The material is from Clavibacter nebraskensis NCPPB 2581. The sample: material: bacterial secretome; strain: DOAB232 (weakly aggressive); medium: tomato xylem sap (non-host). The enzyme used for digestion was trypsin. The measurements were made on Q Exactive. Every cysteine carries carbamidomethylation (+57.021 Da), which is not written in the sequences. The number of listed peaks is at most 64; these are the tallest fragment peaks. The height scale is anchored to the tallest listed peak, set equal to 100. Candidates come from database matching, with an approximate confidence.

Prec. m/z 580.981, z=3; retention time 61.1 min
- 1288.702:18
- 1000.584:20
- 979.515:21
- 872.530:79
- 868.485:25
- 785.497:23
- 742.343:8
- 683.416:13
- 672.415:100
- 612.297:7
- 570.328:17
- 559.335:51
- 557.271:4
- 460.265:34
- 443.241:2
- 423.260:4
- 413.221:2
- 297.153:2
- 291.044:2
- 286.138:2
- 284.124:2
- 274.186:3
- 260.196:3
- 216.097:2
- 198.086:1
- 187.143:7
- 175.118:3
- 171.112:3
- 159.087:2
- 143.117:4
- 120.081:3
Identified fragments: 175.118 y(1) | 274.186 y(2) | 460.265 y(3) | 559.335 y(4) | 672.415 y(5) | 785.497 y(6) | 872.530 y(7) | 1000.584 y(8) | 171.112 b(2) | 286.138 b(3) | 612.297 b(7) | 443.241 y(3)-NH3 | 143.117 a(2) | 198.086 QS-H2O internal | 216.097 QS internal | 284.124 DPA internal
Interpretation: AVDPASAEQSLLVWVR (confidence 99%)
PTMs: none; Monoisotopic mass: 1739.9206 Da; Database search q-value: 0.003